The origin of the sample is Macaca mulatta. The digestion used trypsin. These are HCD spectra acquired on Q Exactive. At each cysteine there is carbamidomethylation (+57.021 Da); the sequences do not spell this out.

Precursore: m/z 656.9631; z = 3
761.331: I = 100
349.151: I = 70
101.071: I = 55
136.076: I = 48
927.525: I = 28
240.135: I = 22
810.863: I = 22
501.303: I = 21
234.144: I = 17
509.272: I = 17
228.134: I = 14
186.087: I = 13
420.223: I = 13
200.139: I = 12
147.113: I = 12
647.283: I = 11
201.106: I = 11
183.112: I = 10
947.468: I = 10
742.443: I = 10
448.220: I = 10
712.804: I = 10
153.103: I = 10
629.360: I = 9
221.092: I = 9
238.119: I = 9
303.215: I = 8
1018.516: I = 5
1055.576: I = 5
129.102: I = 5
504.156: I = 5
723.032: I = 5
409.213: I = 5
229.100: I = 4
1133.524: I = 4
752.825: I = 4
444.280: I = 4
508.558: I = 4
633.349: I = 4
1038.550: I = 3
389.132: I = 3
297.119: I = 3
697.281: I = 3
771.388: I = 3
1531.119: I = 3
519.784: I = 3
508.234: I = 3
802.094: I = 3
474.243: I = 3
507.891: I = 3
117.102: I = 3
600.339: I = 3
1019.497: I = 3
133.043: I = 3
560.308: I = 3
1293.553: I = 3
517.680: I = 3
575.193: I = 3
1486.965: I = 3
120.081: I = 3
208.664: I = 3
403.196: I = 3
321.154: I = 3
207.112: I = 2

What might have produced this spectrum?
- YGQVPMCDAGEQCAVRK, confident

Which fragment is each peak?
| m/z | ion |
|---|---|
| 761.33 | y_13++ |
| 349.15 | b_3 |
| 101.07 | Imm-Q |
| 136.08 | Imm-Y |
| 810.86 | y_14++ |
| 228.13 | internal QV |
| 186.09 | internal GQ |
| 420.22 | a_4 |
| 200.14 | internal QV-CO |
| 147.11 | y_1 |
| 647.28 | y_11++ |
| 201.11 | internal PM-CO |
| 947.47 | y_8 |
| 448.22 | b_4 |
| 712.80 | y_12++ |
| 221.09 | b_2 |
| 303.22 | y_2 |
| 1018.52 | y_9 |
| 129.10 | y_1-H2O |
| 504.16 | internal PMCD |
| 229.10 | internal PM |
| 1133.52 | y_10 |
| 752.83 | y_13-NH3++ |
| 633.35 | y_5 |
| 389.13 | internal PMC |
| 474.24 | y_8++ |
| 133.04 | Imm-C(cam) |
| 1293.55 | y_11 |
| 575.19 | internal PMCDA |
| 321.15 | a_3 |

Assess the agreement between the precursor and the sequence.
By calculation the m/z is 656.9623, which means an error of +1.2 ppm.

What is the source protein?
Cocaine- and amphetamine-regulated transcript protein (EGK_16566, A0A8J8XAQ1), residues 76 to 92.